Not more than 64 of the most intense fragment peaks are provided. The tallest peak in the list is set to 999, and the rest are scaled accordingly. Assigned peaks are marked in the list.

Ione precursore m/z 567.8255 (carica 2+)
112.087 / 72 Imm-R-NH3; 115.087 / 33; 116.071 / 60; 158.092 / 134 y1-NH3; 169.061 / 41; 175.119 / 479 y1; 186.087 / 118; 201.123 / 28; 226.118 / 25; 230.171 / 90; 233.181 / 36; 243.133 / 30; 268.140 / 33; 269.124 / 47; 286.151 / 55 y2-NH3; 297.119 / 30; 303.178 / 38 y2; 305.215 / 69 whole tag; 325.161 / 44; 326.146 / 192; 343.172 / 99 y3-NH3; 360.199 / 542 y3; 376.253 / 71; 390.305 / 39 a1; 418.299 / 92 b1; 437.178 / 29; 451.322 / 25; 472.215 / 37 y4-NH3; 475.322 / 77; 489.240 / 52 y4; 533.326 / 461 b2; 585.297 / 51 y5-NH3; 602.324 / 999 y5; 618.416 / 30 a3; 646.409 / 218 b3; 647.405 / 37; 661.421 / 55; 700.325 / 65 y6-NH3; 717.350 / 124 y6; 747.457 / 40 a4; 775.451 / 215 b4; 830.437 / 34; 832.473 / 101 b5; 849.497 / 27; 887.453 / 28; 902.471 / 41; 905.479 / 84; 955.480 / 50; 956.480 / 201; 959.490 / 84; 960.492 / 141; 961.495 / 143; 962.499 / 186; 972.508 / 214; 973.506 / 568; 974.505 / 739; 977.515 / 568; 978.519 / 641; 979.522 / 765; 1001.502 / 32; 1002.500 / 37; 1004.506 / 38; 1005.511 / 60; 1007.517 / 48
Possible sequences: {"[+304.2071]-LDLEGQR": "99%"}
Modifications: a TMTpro tag on the N-terminus
Theoretical neutral mass: 1133.6365 Da
Precursor error: -0.1 ppm
Share of listed intensity explained: 41%
Bonds covered: 6 of 6
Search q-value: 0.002
From protein: A-kinase anchor protein 9 (AKAP9, Q99996)
Position in protein: 3429-3435
Order not fixed by the main ion series: none

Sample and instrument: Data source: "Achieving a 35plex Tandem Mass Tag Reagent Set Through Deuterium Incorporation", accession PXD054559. Source organism: Homo sapiens. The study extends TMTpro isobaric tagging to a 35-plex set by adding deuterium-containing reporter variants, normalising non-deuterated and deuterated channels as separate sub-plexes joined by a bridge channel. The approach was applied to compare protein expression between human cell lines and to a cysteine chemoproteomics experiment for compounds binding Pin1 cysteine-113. The sample: material: cells. Proteolytic enzyme: trypsin. Ions fragmented via HCD.